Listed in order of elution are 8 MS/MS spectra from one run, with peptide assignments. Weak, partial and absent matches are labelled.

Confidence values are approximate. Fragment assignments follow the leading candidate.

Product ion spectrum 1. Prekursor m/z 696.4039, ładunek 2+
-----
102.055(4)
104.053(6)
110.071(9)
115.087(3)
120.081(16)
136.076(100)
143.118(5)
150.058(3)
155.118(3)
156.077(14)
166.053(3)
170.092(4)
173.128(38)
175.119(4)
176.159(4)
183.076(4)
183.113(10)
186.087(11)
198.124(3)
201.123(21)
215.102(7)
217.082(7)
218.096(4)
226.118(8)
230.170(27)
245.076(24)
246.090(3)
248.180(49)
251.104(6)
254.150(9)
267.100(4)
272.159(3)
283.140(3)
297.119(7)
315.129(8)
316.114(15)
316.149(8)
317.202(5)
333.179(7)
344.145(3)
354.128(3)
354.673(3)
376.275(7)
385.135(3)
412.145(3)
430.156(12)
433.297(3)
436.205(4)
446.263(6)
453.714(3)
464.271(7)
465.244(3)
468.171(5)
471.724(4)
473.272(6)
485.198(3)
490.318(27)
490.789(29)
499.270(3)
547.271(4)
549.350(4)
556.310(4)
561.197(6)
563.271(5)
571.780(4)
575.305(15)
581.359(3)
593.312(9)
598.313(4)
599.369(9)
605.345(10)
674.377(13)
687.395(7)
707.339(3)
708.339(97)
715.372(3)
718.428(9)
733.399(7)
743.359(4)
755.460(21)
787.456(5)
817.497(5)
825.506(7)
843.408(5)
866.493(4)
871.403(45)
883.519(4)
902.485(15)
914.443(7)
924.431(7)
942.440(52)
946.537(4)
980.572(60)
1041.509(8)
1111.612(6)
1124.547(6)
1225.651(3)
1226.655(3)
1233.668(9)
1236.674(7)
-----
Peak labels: 102.055: imm E, 230.170: tag ion, 333.179: b1, 376.275: y1, 433.297: y2, 446.263: b2, 490.318: y3, 575.305: b3, 605.345: y4, 674.377: b4, 687.395: p-H2O++, 718.428: y5, 787.456: b5, 817.497: y6, 902.485: b6, 946.537: y7
Proposed peptides:
  (tmt)-CLEVLDGGK(tmt), 0.90
Species: Oceanidesulfovibrio marinus
Neutral mass: 1390.793 Da

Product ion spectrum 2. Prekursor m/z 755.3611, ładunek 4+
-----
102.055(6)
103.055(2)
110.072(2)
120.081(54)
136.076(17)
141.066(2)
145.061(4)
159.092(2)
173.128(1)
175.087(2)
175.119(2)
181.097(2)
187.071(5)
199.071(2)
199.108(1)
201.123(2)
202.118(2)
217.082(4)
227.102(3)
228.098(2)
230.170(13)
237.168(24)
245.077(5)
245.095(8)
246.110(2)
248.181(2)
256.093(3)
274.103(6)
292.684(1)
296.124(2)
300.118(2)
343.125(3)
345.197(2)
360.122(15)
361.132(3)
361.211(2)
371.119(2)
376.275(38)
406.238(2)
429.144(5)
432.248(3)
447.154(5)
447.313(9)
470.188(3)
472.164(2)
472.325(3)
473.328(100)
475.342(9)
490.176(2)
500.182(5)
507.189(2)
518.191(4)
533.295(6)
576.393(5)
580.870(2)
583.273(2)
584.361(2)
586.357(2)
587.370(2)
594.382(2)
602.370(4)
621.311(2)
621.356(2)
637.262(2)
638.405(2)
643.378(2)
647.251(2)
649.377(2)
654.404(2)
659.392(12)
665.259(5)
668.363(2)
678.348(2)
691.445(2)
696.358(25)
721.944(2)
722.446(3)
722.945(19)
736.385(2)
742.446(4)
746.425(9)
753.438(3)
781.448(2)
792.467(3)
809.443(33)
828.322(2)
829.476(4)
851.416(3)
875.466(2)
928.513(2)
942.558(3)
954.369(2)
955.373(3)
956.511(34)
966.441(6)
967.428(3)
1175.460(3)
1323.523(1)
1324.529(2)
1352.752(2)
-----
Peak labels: 102.055: imm E, 120.081: imm F, 136.076: imm Y, 145.061: int(SG), 187.071: int(GE), 199.071: int(TD-H2O), 199.108: int(EP-CO), 217.082: int(TD), 227.102: int(EP), 228.098: int(SGT-H2O), 230.170: tag ion, 237.168: y2++, 245.077: int(DE), 245.095: int(PM(ox)), 246.110: int(SGT), 256.093: int(DSA-H2O), 274.103: int(DSA), 292.684: y3-H2O++, 360.122: int(PM(ox)D), 361.211: b1, 376.275: y1, 432.248: b2, 447.154: int(PM(ox)DS), 473.328: y2, 507.189: int(FPM(ox)D), 518.191: int(PM(ox)DSA), 533.295: b3, 584.361: y3-H2O, 602.370: y3, 659.392: y4, 665.259: int(PM(ox)DSAF), 668.363: a4, 678.348: b4-H2O, 696.358: b4, 746.425: y5, 781.448: a5, 809.443: b5, 875.466: y6, 928.513: a6, 956.511: b6
Proposed peptides:
  (tmt)-MATYIFPM(ox)DSAFYSGTDESGEPK(tmt), 0.98
Species: Oceanidesulfovibrio marinus
Neutral mass: 3017.415 Da

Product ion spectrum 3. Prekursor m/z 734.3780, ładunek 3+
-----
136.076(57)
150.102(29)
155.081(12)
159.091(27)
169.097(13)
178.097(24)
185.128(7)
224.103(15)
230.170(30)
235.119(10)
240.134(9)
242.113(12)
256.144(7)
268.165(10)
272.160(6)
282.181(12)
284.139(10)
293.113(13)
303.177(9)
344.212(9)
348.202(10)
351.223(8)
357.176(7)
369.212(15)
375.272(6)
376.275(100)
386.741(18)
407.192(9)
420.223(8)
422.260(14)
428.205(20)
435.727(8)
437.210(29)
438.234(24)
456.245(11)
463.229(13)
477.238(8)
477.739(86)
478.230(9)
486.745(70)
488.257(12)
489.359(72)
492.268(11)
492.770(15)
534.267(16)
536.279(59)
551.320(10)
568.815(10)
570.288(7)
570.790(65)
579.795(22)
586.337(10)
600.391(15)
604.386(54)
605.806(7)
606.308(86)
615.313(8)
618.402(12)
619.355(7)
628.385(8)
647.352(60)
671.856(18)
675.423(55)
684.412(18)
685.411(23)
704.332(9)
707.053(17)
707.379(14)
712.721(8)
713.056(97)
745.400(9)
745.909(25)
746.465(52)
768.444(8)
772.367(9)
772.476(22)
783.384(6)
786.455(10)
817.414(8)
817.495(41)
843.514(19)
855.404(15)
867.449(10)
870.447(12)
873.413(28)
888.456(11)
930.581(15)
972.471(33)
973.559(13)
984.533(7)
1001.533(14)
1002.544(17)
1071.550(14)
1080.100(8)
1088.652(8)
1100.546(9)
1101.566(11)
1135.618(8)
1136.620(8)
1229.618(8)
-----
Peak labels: 159.091: imm W, 230.170: tag ion, 303.177: y2, 488.257: y4, 586.337: b4, 685.411: b5, 704.332: y6, 768.444: b6-H2O, 786.455: b6, 817.414: y7, 1100.546: y9, 1101.566: b8
Proposed peptides:
  (tmt)-VDAAVTWEPWLTN(deam)ANQR, 0.55
Neutral mass: 2200.112 Da

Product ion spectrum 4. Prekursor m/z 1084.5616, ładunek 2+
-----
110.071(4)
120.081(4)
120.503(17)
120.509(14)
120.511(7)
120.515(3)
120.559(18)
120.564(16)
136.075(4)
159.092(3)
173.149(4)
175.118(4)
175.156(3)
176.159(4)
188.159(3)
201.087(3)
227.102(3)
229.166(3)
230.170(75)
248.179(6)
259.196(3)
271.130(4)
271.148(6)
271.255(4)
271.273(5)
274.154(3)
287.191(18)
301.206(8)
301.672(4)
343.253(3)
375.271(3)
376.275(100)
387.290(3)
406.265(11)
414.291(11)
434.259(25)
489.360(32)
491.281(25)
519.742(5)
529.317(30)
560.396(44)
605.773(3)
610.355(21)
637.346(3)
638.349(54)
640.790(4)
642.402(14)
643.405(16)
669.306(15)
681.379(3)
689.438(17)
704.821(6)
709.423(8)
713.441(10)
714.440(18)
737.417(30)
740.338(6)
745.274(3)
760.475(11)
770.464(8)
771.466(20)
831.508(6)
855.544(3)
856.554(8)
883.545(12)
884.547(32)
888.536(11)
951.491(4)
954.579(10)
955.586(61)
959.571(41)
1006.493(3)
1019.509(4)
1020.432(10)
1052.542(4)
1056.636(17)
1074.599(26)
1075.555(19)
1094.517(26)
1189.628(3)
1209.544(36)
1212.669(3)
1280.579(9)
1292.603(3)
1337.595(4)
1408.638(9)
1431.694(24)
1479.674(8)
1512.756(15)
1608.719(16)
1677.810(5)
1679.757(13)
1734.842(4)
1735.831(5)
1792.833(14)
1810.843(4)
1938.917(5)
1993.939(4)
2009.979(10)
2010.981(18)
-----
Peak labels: 120.081: imm F, 201.087: int(AE), 230.170: tag ion, 259.196: a1, 287.191: b1, 376.275: y1, 406.265: a2, 434.259: b2, 489.360: y2, 491.281: b3, 560.396: y3, 610.355: a4, 638.349: b4, 689.438: y4, 709.423: a5, 737.417: b5, 760.475: y5, 831.508: y6, 888.536: y7, 959.571: y8, 1074.599: y9, 1075.555: p-H2O++, 1094.517: b8, 1189.628: y10, 1209.544: b9, 1280.579: b10, 1337.595: b11, 1408.638: b12, 1431.694: y12, 1479.674: b13, 1512.756: y13-H2O, 1608.719: b14, 1679.757: b15, 1734.842: y15, 1735.831: y15 13C, 1792.833: b16
Proposed peptides:
  (tmt)-GFGFVE(-h2o)MDDAGAAEAIK(tmt), 0.80
  (tmt)-GFGFVEMD(-h2o)DAGAAEAIK(tmt), 0.05
Species: Oceanidesulfovibrio marinus
Neutral mass: 2167.109 Da

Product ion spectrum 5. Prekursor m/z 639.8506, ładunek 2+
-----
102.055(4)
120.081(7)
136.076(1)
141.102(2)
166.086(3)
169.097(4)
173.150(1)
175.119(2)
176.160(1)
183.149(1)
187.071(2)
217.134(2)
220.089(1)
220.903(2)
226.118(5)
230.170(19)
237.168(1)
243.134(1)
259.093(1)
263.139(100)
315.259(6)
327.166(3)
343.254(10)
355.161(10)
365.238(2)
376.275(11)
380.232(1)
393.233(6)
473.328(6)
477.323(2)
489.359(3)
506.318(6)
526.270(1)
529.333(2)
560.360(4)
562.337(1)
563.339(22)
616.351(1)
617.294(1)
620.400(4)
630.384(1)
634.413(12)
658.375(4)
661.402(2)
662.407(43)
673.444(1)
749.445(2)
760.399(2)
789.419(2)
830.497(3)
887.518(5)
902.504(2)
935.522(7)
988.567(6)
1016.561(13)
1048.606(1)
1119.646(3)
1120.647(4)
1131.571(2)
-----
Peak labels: 102.055: imm E, 120.081: imm F, 136.076: imm Y, 141.102: int(PA-CO), 166.086: y1, 169.097: int(PA), 187.071: int(GE), 226.118: int(PAG), 230.170: tag ion, 263.139: y2, 355.161: int(PAGE), 365.238: a1, 393.233: b1, 506.318: b2, 563.339: b3, 617.294: y6, 634.413: a4, 662.407: b4, 830.497: b6, 887.518: b7, 988.567: a8, 1016.561: b8
Proposed peptides:
  (tmt)-YLGVPAGEPF, 0.99
Species: Oceanidesulfovibrio marinus
Neutral mass: 1277.687 Da

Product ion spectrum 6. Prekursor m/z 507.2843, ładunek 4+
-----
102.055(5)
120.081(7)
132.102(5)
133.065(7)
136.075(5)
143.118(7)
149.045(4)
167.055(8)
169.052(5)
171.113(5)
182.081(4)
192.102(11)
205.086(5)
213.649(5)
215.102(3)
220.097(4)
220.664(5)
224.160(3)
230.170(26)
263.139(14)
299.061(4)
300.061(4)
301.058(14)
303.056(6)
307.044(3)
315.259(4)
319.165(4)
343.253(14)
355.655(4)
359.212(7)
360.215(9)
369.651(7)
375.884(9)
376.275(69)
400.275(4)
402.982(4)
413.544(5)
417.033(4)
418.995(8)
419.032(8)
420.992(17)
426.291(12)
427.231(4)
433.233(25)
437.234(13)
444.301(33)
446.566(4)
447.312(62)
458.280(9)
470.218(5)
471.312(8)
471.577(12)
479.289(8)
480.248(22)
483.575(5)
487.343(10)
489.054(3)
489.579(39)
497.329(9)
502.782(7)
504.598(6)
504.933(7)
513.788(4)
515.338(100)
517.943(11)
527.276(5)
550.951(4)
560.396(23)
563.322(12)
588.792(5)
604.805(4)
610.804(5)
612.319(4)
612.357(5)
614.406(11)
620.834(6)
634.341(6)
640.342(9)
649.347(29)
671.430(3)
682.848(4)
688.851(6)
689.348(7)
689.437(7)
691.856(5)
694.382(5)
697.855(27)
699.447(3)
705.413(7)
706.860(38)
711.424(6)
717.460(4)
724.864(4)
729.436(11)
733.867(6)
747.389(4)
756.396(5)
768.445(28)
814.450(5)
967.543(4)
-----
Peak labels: 143.118: int(AV-CO), 171.113: int(AV), 215.102: int(VD), 224.160: y2++, 230.170: tag ion, 315.259: a1, 343.253: b1, 376.275: y1, 426.291: b2-H2O, 444.301: b2, 447.312: y2, 487.343: a3, 497.329: b3-H2O, 502.782: p-H2O++++, 513.788: y7++, 515.338: b3, 560.396: y3, 563.322: y8++, 612.319: y9-NH3++, 614.406: b4, 620.834: y9++, 640.342: y10-H2O++, 649.347: y10++, 697.855: y11-H2O++, 706.860: y11++, 711.424: b5-H2O, 729.436: b5, 747.389: y12-H2O++, 756.396: y12++, 768.445: b6-H2O
Proposed peptides:
  (tmt)-ITAVDGDVLSVELAK(tmt) and a calcium ion in place of two protons (+37.947 Da), position not fixed by the fragments, 0.90
Species: Oceanidesulfovibrio marinus
Neutral mass: 2025.108 Da

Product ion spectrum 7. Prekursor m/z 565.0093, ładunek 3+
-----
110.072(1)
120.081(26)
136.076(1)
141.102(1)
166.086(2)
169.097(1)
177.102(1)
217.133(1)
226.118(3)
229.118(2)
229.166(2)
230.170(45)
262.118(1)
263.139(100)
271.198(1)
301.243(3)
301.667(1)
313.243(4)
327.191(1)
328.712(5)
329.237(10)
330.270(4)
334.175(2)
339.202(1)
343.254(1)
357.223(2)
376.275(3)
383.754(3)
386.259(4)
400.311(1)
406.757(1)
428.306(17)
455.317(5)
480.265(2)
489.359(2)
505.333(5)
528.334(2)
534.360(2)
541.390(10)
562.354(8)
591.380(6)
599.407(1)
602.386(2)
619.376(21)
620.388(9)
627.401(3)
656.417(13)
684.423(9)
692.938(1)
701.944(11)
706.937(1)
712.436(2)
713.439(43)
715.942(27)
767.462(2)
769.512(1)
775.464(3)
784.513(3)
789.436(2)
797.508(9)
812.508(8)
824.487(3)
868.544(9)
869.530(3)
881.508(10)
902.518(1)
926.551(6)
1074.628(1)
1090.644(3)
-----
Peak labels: 120.081: imm F, 166.086: y1, 229.118: int(ID), 230.170: tag ion, 262.118: int(GGF), 263.139: y2, 301.243: a1, 329.237: b1, 400.311: a2, 428.306: b2, 455.317: int(K(tmt)P), 505.333: int(FK(tmt)), 541.390: b3, 562.354: int(GFK(tmt)), 602.386: y3-H2O, 619.376: int(GGFK(tmt)), 656.417: b4, 706.937: b10-H2O++, 713.439: b5, 715.942: b10++, 767.462: y4, 784.513: a6, 812.508: b6, 824.487: y5, 869.530: b7, 881.508: y6, 926.551: b8
Proposed peptides:
  (tmt)-VVIDGVGGFK(tmt)PF, 0.99
Species: Oceanidesulfovibrio marinus
Neutral mass: 1692.006 Da

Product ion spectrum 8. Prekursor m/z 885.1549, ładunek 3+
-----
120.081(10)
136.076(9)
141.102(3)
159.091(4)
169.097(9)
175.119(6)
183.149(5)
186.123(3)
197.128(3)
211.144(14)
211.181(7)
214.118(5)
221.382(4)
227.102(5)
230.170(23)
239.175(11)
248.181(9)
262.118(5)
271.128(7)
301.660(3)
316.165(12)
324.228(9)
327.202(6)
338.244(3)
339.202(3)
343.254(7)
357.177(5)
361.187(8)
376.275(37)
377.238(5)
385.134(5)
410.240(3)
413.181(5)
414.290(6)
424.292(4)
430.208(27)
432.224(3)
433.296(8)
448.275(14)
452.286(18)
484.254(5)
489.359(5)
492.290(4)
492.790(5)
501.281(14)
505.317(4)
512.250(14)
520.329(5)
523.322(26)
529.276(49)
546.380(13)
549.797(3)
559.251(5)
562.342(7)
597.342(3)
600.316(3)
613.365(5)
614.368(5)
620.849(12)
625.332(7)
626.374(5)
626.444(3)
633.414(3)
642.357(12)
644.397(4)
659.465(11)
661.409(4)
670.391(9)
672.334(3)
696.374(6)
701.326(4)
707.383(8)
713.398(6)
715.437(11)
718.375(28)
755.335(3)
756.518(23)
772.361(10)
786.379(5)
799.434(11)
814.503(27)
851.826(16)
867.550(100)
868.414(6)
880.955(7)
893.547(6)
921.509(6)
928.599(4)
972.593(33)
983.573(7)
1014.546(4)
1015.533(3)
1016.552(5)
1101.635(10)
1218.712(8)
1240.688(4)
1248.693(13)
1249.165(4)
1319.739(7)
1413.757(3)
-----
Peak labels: 120.081: imm F, 159.091: imm W, 230.170: tag ion, 343.254: b1, 376.275: y1, 414.290: b2, 620.849: y8++, 626.374: b4, 707.383: b9++, 880.955: b12++, 893.547: y5, 921.509: y11++, 1014.546: y13++, 1240.688: y8, 1413.757: b9
Proposed peptides:
  (tmt)-IAPDEGK(tmt)EDPLDFALWK(tmt) with a sodium ion in place of a proton (+21.982 Da); the site is not settled, 0.40
Neutral mass: 2652.443 Da

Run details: Derived from Oceanidesulfovibrio marinus. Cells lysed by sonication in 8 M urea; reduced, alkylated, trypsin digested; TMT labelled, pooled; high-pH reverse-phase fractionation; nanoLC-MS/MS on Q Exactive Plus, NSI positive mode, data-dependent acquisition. The digestion used trypsin. These are HCD spectra acquired on Q Exactive Plus.